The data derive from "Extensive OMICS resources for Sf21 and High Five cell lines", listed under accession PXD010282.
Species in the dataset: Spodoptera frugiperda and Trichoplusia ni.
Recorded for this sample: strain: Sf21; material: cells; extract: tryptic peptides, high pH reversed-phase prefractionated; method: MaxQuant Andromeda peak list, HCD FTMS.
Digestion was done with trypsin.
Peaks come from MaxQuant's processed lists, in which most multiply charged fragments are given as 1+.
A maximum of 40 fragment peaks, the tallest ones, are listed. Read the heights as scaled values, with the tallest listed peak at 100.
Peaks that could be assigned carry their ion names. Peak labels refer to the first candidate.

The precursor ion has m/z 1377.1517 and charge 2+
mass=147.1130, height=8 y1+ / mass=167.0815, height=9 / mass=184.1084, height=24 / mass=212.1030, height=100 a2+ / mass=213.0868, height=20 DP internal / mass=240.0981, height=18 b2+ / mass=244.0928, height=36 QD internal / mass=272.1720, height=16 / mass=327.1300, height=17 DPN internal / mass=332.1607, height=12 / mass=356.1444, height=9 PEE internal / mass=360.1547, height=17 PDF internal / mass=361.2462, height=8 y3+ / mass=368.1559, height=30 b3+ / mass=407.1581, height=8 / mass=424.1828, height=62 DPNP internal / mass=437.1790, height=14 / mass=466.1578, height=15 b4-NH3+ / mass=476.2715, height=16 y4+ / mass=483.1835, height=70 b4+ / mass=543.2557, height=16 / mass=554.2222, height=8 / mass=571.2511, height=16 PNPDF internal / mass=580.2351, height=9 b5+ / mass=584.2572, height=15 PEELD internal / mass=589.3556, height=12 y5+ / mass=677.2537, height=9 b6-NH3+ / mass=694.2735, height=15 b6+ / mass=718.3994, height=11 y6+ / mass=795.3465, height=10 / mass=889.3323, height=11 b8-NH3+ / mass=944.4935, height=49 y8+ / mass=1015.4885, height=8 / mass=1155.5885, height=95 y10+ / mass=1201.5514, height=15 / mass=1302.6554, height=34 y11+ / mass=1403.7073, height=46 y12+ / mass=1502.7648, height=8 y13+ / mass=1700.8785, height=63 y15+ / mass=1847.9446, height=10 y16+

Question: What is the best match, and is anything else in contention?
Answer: [Gln->pyro-Glu]-QQQDPNPDFPTVTFPNPEELDTLK - 0.99

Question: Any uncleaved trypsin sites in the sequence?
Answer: Missed sites: 0.